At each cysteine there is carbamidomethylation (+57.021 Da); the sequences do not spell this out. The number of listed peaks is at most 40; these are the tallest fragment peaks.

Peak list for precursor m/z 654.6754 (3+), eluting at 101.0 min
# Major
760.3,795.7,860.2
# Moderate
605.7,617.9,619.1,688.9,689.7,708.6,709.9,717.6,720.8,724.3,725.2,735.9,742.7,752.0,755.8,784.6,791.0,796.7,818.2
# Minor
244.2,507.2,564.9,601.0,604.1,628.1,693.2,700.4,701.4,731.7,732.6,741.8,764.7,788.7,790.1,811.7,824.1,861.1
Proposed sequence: DQEAAAVAMARIAAFKAEV
Match probability: 90%
Modified residues: none | Theoretical neutral mass: 1961.0040 Da | Precursor mass error: +0.2 ppm | Share of listed intensity explained: 42% | Backbone bonds with an ion: 6 of 18 | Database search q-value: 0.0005 | Neutral mass: 1961.004 Da | Order not fixed by the main ion series: D1-Q2, V7-A8, M9-V19
Ions assigned: [(604.1, "y11++"), (688.9, "y13++"), (724.3, "y14++"), (760.3, "y15++"), (507.2, "y15+++"), (795.7, "y16++"), (860.2, "y17++"), (244.2, "b2+")]

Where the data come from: The sample derives from Schizosaccharomyces pombe OY26. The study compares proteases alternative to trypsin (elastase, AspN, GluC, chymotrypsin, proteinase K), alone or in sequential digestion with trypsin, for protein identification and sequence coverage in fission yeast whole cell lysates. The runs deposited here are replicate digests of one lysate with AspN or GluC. Protein digestion was performed with Asp-N. Spectra from LTQ Orbitrap Elite, fragmentation method CID. Fragment m/z values are accurate only to about 0.5.